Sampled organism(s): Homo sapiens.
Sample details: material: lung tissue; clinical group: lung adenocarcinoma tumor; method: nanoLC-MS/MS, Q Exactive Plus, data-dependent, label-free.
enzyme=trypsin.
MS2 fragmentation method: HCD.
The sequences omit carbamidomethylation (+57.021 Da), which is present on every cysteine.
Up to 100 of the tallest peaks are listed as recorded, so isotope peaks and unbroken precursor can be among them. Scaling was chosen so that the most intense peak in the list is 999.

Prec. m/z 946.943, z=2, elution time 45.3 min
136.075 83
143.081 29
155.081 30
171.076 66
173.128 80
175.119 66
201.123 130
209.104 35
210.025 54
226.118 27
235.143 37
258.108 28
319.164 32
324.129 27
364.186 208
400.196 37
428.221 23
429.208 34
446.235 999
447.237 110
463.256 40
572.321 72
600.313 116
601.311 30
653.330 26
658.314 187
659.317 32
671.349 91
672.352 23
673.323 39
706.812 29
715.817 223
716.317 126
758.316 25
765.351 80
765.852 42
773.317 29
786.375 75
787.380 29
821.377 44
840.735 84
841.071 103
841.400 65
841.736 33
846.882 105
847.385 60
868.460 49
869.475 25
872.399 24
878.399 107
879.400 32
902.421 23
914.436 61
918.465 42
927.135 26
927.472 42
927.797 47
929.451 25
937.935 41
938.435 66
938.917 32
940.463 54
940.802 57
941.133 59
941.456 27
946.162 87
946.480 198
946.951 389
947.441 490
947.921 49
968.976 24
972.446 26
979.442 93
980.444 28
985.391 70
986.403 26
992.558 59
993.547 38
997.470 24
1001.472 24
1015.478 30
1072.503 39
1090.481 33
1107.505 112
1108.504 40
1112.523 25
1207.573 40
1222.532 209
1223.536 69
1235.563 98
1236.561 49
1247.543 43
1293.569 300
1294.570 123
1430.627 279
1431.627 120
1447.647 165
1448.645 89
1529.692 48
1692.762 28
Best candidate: TVYVHAN[+0.9840]QTGYPDPSSR
Match confidence: 99%
Molecular formula: C82H121N23O29; Monoisotopic mass: 1891.8701 Da; Explained intensity: 67%; Backbone bonds with an ion: 12 of 16; Source protein: Aggrecan core protein (ACAN, P16112); Location: 327-343; Neutral mass: 1891.871 Da
Assigned peaks: 136.075 = imm Y | 173.128 = a2 | 175.119 = y1 | 201.123 = b2 | 209.104 = HA internal | 324.129 = HAN[+0.9840] internal | 364.186 = b3 | 400.196 = YVH internal | 428.221 = y4-H2O | 429.208 = y4-NH3 | 446.235 = y4 | 447.237 = y4 isotope | 463.256 = b4 | 572.321 = a5 | 600.313 = b5 | 601.311 = b5 isotope | 658.314 = y6 | 659.317 = y6 isotope | 671.349 = b6 | 672.352 = b6 isotope | 706.812 = y13-H2O++ | 715.817 = y13++ | 716.317 = y13++ isotope | 765.351 = y14++ | 765.852 = y14++ isotope | 786.375 = b7 | 787.380 = b7 isotope | 821.377 = y7 | 846.882 = y15++ | 847.385 = y15++ isotope | 878.399 = y8 | 879.400 = y8 isotope | 914.436 = b8 | 937.935 = precursor-H2O++ | 938.435 = precursor-NH3++ | 979.442 = y9 | 980.444 = y9 isotope | 997.470 = b9-H2O | 1015.478 = b9 | 1072.503 = b10 | 1090.481 = y10-NH3 | 1107.505 = y10 | 1108.504 = y10 isotope | 1207.573 = a11 | 1222.532 = y11 | 1223.536 = y11 isotope | 1235.563 = b11 | 1236.561 = b11 isotope | 1293.569 = y12 | 1294.570 = y12 isotope | 1430.627 = y13 | 1431.627 = y13 isotope | 1447.647 = b13 | 1448.645 = b13 isotope | 1529.692 = y14 | 1692.762 = y15